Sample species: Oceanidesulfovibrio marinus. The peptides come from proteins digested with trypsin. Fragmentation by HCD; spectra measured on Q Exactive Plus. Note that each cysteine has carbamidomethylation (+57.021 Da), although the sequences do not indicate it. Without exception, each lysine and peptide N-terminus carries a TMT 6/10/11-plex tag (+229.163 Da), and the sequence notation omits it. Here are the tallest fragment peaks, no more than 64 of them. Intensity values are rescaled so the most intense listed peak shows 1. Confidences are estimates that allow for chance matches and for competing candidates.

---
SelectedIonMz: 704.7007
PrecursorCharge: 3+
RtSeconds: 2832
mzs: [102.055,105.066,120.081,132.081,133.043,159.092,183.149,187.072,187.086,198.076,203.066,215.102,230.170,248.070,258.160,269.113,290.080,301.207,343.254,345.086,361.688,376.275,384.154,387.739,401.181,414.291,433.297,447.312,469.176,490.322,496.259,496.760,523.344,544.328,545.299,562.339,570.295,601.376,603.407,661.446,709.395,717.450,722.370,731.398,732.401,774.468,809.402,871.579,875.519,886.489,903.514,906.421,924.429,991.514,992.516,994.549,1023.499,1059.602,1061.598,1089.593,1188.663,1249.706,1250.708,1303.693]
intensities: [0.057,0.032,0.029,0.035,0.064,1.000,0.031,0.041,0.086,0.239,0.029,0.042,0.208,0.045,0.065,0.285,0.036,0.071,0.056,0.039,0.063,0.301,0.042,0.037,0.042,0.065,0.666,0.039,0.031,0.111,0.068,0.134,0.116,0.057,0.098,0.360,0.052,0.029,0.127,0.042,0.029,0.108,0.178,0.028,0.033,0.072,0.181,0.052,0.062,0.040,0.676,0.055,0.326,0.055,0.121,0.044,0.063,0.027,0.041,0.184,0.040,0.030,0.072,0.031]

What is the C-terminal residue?
Lysine, i.e. K.

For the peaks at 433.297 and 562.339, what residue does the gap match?
A residue mass of 129.043, that of glutamate (E), matches the observed gap of 129.042.

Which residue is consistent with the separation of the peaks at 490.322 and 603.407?
Gap 113.085: leucine or isoleucine (L/I), residue mass 113.084.

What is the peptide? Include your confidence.
LFINGEWVDSCEGK - confident, 99%

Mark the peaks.
| m/z | ion |
|---|---|
| 376.28 | y1 |
| 433.30 | y2 |
| 562.34 | y3 |
| 722.37 | y4 |
| 361.69 | y4^2 |
| 809.40 | y5 |
| 924.43 | y6 |
| 1023.50 | y7 |
| 343.25 | b1 |
| 490.32 | b2 |
| 603.41 | b3 |
| 717.45 | b4 |
| 774.47 | b5 |
| 903.51 | b6 |
| 1089.59 | b7 |
| 1188.66 | b8 |
| 1303.69 | b9 |
| 544.33 | y3-18 |
| 906.42 | y6-18 |
| 886.49 | b6-17 |
| 875.52 | a6 |
| 1061.60 | a7 |
| 187.07 | internal GE |
| 203.07 | internal DS |
| 215.10 | internal VD |
| 248.07 | internal SC |
| 290.08 | internal CE |
| 401.18 | internal WVD |
| 102.06 | immonium E |
| 120.08 | immonium F |
| 133.04 | immonium C(cam) |
| 159.09 | immonium W |
| 230.17 | whole tag |